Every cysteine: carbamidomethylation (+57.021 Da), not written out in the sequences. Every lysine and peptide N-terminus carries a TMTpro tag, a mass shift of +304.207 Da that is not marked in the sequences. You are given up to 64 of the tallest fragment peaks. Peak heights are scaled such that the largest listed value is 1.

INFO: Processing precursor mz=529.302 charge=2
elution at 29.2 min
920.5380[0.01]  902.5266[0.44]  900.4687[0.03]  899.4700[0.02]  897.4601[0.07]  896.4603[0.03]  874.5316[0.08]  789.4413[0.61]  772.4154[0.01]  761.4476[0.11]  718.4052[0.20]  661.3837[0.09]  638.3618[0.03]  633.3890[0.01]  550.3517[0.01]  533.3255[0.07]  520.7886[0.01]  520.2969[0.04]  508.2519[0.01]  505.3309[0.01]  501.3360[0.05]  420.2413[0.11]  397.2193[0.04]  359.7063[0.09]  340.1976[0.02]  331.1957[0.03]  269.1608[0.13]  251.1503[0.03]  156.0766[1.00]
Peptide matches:
* DIQGALH 0.99
Modifications: only the fixed ones | Chemical formula: C40[13C]7H77N11[15N]2O14 | Theoretical neutral mass: 1056.5888 Da | Protein match: Exocyst complex component 8 (Exoc8, Q6PGF7) | Precursor neutral mass: 1056.589 Da | Termini: one end was not made by the enzyme | Residues whose order the peaks leave open: none
Peak annotations: {"156.0766": "y1+", "251.1503": "y2-H2O+", "269.1608": "y2+", "340.1976": "y3+", "397.2193": "y4+", "420.2413": "b1+", "505.3309": "a2+", "508.2519": "y5-NH3+", "520.2969": "parent-H2O++", "520.7886": "parent-NH3++", "533.3255": "b2+", "633.3890": "a3+", "638.3618": "y6+", "661.3837": "b3+", "718.4052": "b4+", "761.4476": "a5+", "772.4154": "b5-NH3+", "789.4413": "b5+", "874.5316": "a6+", "902.5266": "b6+"}

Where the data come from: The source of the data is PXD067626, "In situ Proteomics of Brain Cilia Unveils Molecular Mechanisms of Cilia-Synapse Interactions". Organism(s): Mus musculus. Recorded for this sample: extract: streptavidin-enriched biotinylated proteins; fraction: fraction 3. Proteins were proteolysed with trypsin. The experiment used HCD for fragmentation.